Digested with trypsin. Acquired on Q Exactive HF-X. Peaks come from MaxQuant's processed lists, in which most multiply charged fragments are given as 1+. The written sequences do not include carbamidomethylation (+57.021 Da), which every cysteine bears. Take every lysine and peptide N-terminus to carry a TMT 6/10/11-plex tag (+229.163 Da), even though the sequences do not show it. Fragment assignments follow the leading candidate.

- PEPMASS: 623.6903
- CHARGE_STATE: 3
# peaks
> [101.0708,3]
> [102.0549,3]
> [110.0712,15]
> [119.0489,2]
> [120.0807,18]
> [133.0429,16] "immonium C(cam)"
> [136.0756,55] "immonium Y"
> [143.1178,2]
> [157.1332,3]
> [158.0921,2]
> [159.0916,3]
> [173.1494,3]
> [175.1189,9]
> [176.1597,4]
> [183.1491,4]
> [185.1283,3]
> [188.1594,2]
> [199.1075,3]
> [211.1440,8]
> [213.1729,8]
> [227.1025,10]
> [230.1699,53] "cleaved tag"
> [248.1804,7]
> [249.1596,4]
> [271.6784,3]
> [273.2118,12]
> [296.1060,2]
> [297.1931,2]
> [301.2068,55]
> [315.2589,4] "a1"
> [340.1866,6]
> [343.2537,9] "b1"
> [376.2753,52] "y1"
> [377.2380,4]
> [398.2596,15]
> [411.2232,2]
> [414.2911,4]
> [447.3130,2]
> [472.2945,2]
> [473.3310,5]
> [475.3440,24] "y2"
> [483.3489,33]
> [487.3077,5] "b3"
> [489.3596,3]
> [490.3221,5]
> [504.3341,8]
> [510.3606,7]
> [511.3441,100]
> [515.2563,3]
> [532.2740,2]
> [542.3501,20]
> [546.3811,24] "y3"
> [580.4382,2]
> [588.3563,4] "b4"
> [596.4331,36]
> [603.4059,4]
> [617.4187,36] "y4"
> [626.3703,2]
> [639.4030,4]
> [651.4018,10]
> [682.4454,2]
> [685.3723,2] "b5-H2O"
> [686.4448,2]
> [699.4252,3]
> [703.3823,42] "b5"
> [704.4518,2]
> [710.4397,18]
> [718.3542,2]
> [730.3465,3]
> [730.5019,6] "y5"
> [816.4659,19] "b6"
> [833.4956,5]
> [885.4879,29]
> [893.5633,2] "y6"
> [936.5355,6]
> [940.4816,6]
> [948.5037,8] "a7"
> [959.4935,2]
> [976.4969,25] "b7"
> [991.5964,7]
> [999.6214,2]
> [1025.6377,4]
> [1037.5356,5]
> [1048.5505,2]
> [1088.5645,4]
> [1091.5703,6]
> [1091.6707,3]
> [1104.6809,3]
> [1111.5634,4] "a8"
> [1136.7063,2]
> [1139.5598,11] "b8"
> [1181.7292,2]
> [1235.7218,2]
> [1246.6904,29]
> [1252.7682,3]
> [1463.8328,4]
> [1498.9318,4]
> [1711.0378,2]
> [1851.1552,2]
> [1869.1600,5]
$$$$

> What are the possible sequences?
LGSTDLCYIAAVK
Match confidence: firm
Could also be: -

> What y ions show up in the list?
y1, y2, y3, y4, y5 and y6.

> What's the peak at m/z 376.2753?
You are looking at y1 at m/z 376.2753, which corresponds to the last residue (K), charge 1+.

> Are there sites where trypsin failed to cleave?
Zero.